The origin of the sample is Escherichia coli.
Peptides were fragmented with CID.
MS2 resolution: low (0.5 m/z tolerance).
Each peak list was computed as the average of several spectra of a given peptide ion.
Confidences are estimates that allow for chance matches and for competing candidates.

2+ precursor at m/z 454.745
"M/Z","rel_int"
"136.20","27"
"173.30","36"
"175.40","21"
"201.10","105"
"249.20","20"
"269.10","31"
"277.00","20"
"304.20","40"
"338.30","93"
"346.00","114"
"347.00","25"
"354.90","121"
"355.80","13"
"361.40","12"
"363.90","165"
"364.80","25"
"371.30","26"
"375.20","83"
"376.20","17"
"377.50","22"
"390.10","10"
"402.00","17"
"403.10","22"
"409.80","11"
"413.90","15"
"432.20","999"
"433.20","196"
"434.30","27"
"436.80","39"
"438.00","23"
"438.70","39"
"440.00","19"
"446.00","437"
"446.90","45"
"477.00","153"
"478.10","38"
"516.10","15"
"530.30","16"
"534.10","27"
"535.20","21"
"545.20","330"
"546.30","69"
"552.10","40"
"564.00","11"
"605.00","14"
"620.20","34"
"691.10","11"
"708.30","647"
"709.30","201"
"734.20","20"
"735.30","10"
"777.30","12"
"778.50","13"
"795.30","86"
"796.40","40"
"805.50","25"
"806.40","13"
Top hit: LSYLGAER
Certainty: very strong, 99%
Modifications: none
Chemical formula: C40H65N11O13
Calculated mass: 907.4763 Da
Share of listed intensity explained: 74%
Bonds covered: 7 of 7
Taxon: Escherichia coli
Identified fragments: {"201.10": "b2", "304.20": "y2", "346.00": "b3-H2O or y6-H2O^2", "354.90": "y6^2", "375.20": "y3", "376.20": "y3 13C", "432.20": "y4", "433.20": "y4 13C", "446.00": "parent-H2O^2", "534.10": "b5", "545.20": "y5", "546.30": "y5 13C", "708.30": "y6", "709.30": "y6 13C", "734.20": "b7", "735.30": "b7 13C", "795.30": "y7", "796.40": "y7 13C"}